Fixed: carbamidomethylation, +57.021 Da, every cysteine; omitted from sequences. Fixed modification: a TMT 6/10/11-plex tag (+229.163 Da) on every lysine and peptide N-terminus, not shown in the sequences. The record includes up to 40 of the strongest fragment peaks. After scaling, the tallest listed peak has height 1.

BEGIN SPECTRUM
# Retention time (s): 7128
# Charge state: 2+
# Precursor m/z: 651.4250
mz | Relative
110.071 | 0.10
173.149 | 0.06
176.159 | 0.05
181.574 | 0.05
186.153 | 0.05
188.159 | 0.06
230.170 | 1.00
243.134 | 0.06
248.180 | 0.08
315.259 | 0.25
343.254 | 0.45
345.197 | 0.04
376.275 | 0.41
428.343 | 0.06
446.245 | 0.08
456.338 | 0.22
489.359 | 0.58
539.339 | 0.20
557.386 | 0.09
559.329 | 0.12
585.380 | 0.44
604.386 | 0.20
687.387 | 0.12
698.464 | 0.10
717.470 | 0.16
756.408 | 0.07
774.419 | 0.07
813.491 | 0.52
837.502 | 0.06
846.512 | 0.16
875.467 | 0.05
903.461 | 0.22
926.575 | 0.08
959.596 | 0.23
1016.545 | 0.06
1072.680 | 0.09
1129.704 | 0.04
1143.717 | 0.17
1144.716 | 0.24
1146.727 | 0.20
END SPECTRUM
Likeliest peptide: LLEIDLK [99%]
PTMs: only the fixed ones; Monoisotopic mass: 1300.8372 Da; Precursor error: -1.3 ppm; Matched intensity: 69%; Backbone bonds with an ion: 6 of 6; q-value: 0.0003; Taxon: Mus musculus; Neutral mass: 1300.835 Da; Stretches of unproven order: none
Peak identities: 376.275 = y1; 489.359 = y2; 604.386 = y3; 717.470 = y4; 846.512 = y5; 959.596 = y6; 343.254 = b1; 456.338 = b2; 585.380 = b3; 698.464 = b4; 813.491 = b5; 926.575 = b6; 315.259 = a1; 428.343 = a2; 557.386 = a3; 243.134 = internal-LE; 230.170 = cleaved tag

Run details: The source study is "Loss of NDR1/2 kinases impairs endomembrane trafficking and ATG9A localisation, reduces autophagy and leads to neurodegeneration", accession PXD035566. The sample was sourced from Mus musculus. Recorded for this sample: strain: C57BL/6J background; material: hippocampus; time: postnatal day 20; extract: total proteome (phospho-enrichment flow-through), high-pH reversed-phase fraction; tmt mix: 5 control and 5 Ndr1/2 double knockout hippocampi; fraction: high-pH fraction 4. Peptides were generated by digestion with trypsin. The spectra come from Orbitrap Eclipse, and fragmentation was by HCD.